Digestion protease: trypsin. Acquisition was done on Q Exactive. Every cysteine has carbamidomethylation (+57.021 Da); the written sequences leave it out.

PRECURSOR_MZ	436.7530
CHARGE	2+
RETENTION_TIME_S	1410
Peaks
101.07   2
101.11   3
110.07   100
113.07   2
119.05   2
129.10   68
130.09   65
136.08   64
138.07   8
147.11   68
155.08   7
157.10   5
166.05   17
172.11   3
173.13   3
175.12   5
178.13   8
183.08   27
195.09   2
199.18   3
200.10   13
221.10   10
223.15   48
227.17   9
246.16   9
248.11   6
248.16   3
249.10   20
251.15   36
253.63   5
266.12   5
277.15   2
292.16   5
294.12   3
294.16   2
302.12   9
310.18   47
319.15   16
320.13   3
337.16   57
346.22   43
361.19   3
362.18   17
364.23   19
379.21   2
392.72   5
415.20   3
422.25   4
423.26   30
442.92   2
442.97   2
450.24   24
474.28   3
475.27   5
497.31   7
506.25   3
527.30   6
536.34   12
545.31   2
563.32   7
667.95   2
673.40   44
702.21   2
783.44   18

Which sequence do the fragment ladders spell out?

Given a precursor m/z of 436.7530 and a charge of 2+, the neutral mass equals 871.491 Da.

Reading from the C-terminal end, the y series starts at water plus a proton (19.018):
y1 147.11: +128.09 = K
y2 310.18: +163.07 = Y
y3 423.26: +113.08 = L/I
y4 536.34: +113.08 = L/I
y5 673.40: +137.06 = H
End of the y ladder to MH+: 199.10 = a gap consistent with A + Q

b series | from N-terminus | start H+ (1.007):
b2 200.10: +199.09 = a gap consistent with A + Q
b3 337.16: +137.06 = H
b4 450.24: +113.08 = L/I
b5 563.32: +113.08 = L/I
The gap from the last b ion to the whole peptide (MH+, less water) is 291.17, which corresponds to a gap consistent with K + Y

Putting the steps together: <gap 199.09>HLLYK. This is not a full sequence. Any L could be I.

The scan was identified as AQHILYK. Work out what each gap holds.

- AQ: calculated 199.096, observed 199.09
The peptide's calculated mass is 871.492 Da.

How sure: 99%
Explained peaks: 147.11 y1, 310.18 y2, 423.26 y3, 536.34 y4, 673.40 y5, 200.10 b2, 337.16 b3, 450.24 b4, 563.32 b5, 129.10 y1-H2O, 130.09 y1-NH3, 292.16 y2-H2O, 392.72 y6-NH3++, 183.08 b2-NH3, 319.15 b3-H2O, 320.13 b3-NH3, 172.11 a2, 422.25 a4, 199.18 internal IL-CO, 223.15 internal HI-CO, 227.17 internal IL, 251.15 internal HI, 266.12 internal QH, 277.15 internal LY, 364.23 internal HIL, 379.21 internal QHI, 527.30 internal HILY, 101.07 immonium Q, 101.11 immonium K, 110.07 immonium H, 136.08 immonium Y